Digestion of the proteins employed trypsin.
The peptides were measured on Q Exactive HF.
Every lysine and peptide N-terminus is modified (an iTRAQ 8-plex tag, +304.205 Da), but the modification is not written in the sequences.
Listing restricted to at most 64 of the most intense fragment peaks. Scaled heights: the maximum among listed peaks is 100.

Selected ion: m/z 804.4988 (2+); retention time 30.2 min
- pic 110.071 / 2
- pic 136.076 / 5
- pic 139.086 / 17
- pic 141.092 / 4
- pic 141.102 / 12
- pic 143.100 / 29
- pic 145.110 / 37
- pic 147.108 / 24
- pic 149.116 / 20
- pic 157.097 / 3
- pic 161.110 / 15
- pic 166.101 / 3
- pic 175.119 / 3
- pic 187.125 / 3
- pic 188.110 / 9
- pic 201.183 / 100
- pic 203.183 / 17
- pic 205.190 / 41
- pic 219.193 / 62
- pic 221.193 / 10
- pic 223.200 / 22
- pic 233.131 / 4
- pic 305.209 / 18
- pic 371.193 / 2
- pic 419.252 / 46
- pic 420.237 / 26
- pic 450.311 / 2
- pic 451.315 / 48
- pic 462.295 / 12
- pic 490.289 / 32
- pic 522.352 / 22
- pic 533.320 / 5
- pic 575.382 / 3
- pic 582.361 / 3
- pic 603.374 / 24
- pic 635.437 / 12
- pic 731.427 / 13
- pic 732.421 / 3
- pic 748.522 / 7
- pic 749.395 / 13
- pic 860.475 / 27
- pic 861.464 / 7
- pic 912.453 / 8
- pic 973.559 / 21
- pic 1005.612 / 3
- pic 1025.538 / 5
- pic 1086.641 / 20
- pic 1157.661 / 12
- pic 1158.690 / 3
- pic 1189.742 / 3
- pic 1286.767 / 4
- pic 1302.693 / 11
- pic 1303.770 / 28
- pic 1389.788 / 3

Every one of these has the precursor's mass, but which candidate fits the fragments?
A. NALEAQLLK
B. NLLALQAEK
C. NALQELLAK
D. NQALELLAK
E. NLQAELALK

C, that is, NALQELLAK.

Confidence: 0.99
What each peak is: 305.209 whole tag; 371.193 LQE internal; 419.252 b1; 451.315 y1; 462.295 a2; 490.289 b2; 522.352 y2; 575.382 a3; 603.374 b3; 635.437 y3; 731.427 b4; 748.522 y4; 860.475 b5; 973.559 b6; 1005.612 y6; 1086.641 b7; 1157.661 b8; 1189.742 y8